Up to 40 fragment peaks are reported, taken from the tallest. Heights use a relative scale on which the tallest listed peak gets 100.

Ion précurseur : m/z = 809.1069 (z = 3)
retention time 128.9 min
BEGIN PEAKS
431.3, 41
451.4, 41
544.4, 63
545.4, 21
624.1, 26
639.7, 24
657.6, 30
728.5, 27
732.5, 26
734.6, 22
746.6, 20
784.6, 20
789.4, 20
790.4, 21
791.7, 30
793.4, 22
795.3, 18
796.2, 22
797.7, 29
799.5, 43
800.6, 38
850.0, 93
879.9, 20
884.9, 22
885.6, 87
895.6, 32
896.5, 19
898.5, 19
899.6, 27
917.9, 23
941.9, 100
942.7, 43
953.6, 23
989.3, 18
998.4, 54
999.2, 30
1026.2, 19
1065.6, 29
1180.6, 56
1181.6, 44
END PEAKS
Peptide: [TMTpro]-NLEAYGLDPYSVAAILQQR (high)
Mods: a TMTpro tag on the N-terminus
Chemical formula: C103[13C]7H174N26[15N]2O33
Theoretical neutral mass: 2424.2974 Da
Precursor mass error: +0.6 ppm
Explained intensity: 49%
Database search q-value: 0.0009
Protein match: Eukaryotic translation initiation factor 2D (EIF2D, P41214)
Location: 509-527
Protein's organism: Homo sapiens
Neutral mass: 2424.299 Da
Stretches of unproven order: N1-A4, G6-L7, Y10-S11, Q17-R19
Identified fragments: 431.3: y3 | 544.4: y4 | 545.4: y4 M+1 | 639.7: b9^2 | 657.6: y5 | 728.5: y6 | 732.5: b4 | 799.5: y7 | 884.9: b14^2 | 895.6: b5 | 896.5: b5 M+1 | 898.5: y8 | 941.9: b15^2 | 989.3: b16-18^2 | 998.4: b16^2 | 1065.6: b7 | 1180.6: b8 | 1181.6: b8 M+1

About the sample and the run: Species sampled: Homo sapiens. Recorded for this sample: strain: HEK293T; material: cultured cells; extract: AHA-labelled newly synthesized proteins, streptavidin enrichment. Digestion was done with trypsin. For these measurements the instrument was Orbitrap Fusion Lumos and fragmentation was done by CID. Fragment m/z values are accurate only to about 0.5.